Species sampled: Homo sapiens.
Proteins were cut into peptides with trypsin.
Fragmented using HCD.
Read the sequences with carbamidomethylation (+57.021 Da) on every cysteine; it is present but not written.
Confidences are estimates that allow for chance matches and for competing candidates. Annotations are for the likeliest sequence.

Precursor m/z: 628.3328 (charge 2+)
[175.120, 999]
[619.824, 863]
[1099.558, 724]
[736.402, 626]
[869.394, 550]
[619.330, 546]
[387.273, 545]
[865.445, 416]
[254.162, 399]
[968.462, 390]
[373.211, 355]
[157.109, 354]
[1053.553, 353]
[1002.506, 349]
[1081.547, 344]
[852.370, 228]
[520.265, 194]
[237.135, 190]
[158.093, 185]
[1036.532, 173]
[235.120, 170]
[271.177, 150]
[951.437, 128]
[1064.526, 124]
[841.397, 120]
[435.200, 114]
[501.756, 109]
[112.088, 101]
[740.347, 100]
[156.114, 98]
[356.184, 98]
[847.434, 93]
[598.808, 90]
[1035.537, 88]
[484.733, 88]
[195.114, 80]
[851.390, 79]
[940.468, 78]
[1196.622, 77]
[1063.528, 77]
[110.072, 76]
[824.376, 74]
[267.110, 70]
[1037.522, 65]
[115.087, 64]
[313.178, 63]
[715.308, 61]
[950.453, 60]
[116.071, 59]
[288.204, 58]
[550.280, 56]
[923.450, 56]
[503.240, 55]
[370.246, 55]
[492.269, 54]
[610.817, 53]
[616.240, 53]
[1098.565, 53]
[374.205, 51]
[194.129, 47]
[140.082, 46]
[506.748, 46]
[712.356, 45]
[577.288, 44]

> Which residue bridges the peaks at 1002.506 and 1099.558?
Peak-to-peak difference 97.052; matches proline (P), residue mass 97.053.

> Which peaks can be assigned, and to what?
110.072 -> imm. H, 112.088 -> imm. R-NH3, 157.109 -> y(1)-H2O, 158.093 -> y(1)-NH3, 175.120 -> y(1), 235.120 -> int. PH, 237.135 -> b(2)-NH3, 254.162 -> b(2), 267.110 -> int. HE, 271.177 -> y(2)-NH3, 288.204 -> y(2), 370.246 -> y(3)-NH3, 373.211 -> b(3)-H2O, 387.273 -> y(3), 435.200 -> b(7) 2+, 484.733 -> b(8) 2+, 492.269 -> a(4), 501.756 -> y(8) 2+, 503.240 -> b(4)-NH3, 520.265 -> b(4), 550.280 -> y(9) 2+, 577.288 -> b(5), 619.330 -> precursor-H2O 2+, 619.824 -> precursor-NH3 2+, 712.356 -> a(6), 736.402 -> y(6), 740.347 -> b(6), 841.397 -> a(7), 847.434 -> y(7)-H2O, 851.390 -> b(7)-H2O, 852.370 -> b(7)-NH3, 865.445 -> y(7), 869.394 -> b(7), 940.468 -> a(8), 950.453 -> b(8)-H2O, 951.437 -> b(8)-NH3, 968.462 -> b(8), 1002.506 -> y(8), 1053.553 -> a(9), 1063.528 -> b(9)-H2O, 1064.526 -> b(9)-NH3, 1081.547 -> b(9), 1099.558 -> y(9)

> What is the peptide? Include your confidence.
RPHEGYEVLR
P(correct): 99%

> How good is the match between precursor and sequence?
Calculated m/z: 628.3307; error: +3.3 ppm.

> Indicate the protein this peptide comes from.
Complement C1q-like protein 4 (C1QL4, Q86Z23), residues 118 to 127.

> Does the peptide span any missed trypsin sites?
No.